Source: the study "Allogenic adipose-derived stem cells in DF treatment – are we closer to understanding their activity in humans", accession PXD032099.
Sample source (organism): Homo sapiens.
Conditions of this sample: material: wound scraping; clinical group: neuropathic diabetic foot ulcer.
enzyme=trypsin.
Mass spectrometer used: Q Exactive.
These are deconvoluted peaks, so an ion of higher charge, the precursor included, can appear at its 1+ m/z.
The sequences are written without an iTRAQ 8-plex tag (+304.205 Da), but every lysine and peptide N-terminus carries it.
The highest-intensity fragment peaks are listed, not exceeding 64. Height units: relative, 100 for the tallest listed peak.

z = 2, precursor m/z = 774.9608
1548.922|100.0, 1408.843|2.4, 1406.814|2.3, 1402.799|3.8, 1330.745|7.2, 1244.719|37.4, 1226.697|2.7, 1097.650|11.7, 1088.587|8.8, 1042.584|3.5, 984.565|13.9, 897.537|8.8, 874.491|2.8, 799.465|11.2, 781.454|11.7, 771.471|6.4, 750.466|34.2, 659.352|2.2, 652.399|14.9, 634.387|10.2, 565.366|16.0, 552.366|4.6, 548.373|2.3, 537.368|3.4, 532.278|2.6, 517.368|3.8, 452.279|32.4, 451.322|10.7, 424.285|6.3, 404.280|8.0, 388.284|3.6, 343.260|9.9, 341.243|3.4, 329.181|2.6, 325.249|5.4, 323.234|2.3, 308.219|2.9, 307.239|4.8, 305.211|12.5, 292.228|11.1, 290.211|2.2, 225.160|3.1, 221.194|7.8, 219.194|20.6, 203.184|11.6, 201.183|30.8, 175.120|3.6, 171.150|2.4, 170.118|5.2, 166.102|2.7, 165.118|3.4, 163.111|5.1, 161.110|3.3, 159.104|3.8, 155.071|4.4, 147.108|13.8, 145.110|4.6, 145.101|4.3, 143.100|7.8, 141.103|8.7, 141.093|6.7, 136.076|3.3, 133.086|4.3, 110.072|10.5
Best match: FLSFPTTK [99%]
PTMs: only the fixed ones
Calculated mass: 1547.9173 Da
Mass error: -6.6 ppm
Matched intensity: 50%
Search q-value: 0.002
Annotation: 451.32 [y1], 552.37 [y2], 750.47 [y4], 897.54 [y5], 984.57 [y6], 1097.65 [y7], 452.28 [b1], 565.37 [b2], 652.40 [b3], 799.47 [b4], 634.39 [b3-H2O], 781.45 [b4-H2O], 424.29 [a1], 537.37 [a2], 771.47 [a4], 1548.92 [precursor], 305.21 [whole tag]